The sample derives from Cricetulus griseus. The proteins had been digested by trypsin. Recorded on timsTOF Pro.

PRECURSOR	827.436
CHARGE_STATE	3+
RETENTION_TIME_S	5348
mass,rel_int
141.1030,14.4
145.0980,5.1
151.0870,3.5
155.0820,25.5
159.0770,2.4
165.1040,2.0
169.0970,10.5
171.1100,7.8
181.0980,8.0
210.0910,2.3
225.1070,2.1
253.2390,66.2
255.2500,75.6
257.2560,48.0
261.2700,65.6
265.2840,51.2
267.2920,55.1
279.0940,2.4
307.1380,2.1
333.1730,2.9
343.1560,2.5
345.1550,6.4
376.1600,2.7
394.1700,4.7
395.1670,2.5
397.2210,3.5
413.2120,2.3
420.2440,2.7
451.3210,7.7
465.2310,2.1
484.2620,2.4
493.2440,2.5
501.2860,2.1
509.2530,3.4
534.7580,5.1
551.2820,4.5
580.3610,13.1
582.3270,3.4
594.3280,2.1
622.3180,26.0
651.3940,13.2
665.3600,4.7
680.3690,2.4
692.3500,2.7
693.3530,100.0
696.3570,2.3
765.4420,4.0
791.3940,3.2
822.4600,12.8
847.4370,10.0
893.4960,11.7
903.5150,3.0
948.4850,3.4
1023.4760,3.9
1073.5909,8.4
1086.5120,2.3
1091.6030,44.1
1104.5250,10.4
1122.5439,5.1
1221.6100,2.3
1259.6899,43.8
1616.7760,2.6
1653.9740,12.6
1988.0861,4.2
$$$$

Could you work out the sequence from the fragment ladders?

The precursor ion (m/z 827.436, charge 3+) has a neutral mass of 2479.286 Da.

Reading from the C-terminal end, the y series starts at water plus a proton (19.018):
y1 451.3210: +432.3032 = K(+304.21)
y2 580.3610: +129.0400 = E
y3 651.3940: +71.0330 = A
y4 765.4420: +114.0480 = N
y5 822.4600: +57.0180 = G
y6 893.4960: +71.0360 = A
y8 1091.6030: +198.1070 = a gap consistent with P + T
y10 1259.6899: +168.0869 = a gap consistent with A + P
Last y ion to whole peptide (MH+): 1220.60 = a gap (residues unknown)

Starting from a proton (1.007), the b series reads from the N-terminus:
b1 420.2440: +419.2367 = D with the terminal +304.21
b2 551.2820: +131.0380 = M
b3 622.3180: +71.0360 = A
b4 693.3530: +71.0350 = A
b6 847.4370: +154.0840 = a gap consistent with G + P
b7 948.4850: +101.0480 = T
b9 1122.5439: +174.0589 = tentatively S + S
b10 1221.6100: +99.0661 = V

What the steps support is (+304.21)-DMAA{154.0840}T{174.0589}V{168.0869}{198.1070}AGNAEK(+304.21); they leave the rest open.

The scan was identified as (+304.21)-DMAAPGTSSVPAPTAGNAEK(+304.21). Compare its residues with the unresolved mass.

154.0840 = PG (calculated 154.074)
174.0589 = SS (calculated 174.064)
168.0869 = PA (calculated 168.090)
198.1070 = PT (calculated 198.100)
Peptide mass: 2479.287 Da (calculated).

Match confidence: 99%
Annotated peaks: 451.3210 y1, 580.3610 y2, 651.3940 y3, 765.4420 y4, 822.4600 y5, 893.4960 y6, 1091.6030 y8, 1259.6899 y10, 420.2440 b1, 551.2820 b2, 622.3180 b3, 693.3530 b4, 847.4370 b6, 948.4850 b7, 1122.5439 b9, 1221.6100 b10, 1073.5909 y8-H2O, 1104.5250 b9-H2O, 594.3280 a3, 665.3600 a4